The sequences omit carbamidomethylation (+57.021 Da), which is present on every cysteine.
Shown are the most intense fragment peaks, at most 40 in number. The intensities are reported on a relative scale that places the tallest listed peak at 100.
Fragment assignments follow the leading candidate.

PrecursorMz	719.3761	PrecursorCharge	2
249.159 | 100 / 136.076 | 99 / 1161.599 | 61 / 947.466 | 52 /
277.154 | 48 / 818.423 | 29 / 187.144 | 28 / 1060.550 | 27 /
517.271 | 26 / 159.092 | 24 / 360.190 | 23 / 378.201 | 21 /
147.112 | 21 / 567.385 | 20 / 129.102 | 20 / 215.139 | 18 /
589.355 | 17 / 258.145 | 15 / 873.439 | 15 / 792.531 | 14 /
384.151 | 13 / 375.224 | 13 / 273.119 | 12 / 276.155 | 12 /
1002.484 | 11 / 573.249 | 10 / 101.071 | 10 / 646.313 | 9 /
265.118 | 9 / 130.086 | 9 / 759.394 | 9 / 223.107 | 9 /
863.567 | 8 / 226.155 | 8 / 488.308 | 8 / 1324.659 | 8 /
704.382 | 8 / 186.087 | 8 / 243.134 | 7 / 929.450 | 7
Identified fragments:
129.102	y1-H2O
130.086	y1-NH3
136.076	Y immonium
147.112	y1
187.144	internal TL-CO
215.139	internal TL
243.134	internal LE
249.159	a2
258.145	y2-H2O
265.118	internal YT
276.155	y2
277.154	b2
360.190	b3-H2O
375.224	y3
378.201	b3
488.308	y4
589.355	y5
704.382	y6
818.423	y7
929.450	y8-H2O
947.466	y8
1060.550	y9
1161.599	y10
1324.659	y11
Assignment: IYTLENDTLVEK
Estimated probability: 99%
Other possibilities: none found
Chemical formula: C64H104N14O23
Calculated monoisotopic mass: 1436.7399 Da
Mass error: -1.5 ppm
Bonds covered: 11 of 11
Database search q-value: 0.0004
Peptide ends: one end was not made by the enzyme
Order not shown by the fragments: none

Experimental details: Sample origin: Actinia fragacea. Conditions of this sample: material: nematocysts; extract: SDT buffer protein extract, trypsin digest. The peptides come from proteins digested with trypsin. Data were collected on Q Exactive HF.